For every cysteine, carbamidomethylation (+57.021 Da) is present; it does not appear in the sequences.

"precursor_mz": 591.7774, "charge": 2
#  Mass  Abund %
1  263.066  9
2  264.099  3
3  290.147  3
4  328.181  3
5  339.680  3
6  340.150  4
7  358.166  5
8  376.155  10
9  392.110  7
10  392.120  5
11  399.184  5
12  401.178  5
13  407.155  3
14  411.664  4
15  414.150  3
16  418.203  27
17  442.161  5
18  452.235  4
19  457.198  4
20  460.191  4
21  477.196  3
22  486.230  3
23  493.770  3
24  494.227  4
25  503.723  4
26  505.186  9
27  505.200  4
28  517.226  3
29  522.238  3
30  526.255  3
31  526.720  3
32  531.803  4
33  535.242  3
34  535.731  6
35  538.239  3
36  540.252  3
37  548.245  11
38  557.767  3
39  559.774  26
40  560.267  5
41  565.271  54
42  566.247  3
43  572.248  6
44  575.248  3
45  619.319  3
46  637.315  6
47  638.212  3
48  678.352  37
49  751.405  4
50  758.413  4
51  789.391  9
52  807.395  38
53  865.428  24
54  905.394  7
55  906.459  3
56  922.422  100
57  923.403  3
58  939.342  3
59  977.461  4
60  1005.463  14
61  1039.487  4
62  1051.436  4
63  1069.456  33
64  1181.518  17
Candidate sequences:
1. IM[+15.9949]DELFQDR [confident, 99%]
PTMs: oxidation on M2
Molecular formula: C50H79N13O18S
Theoretical neutral mass: 1181.5387 Da
Precursor mass error: +1.3 ppm
Protein: Clusterin (CLU, P17697)
Peptide ends: one end was not made by the enzyme
Annotation:
922.422  y7
565.271  y4
807.395  y6
678.352  y5
1069.456  y8
418.203  y3
559.774  precursor-CH4SO²⁺
1005.463  y8-CH4SO
548.245  y4-NH3
376.155  b3
263.066  int M[+15.9949]D
789.391  y6-H2O
905.394  y7-NH3
392.110  int M[+15.9949]DE
401.178  y3-NH3
1051.436  y8-H2O
505.200  b4
339.680  y5²⁺
477.196  a4
526.720  y8-NH3²⁺
290.147  y2
535.242  y8²⁺

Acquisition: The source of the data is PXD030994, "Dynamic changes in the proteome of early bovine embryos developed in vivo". The sample was sourced from Bos taurus. Proteins were digested with trypsin. For these measurements the instrument was timsTOF Pro.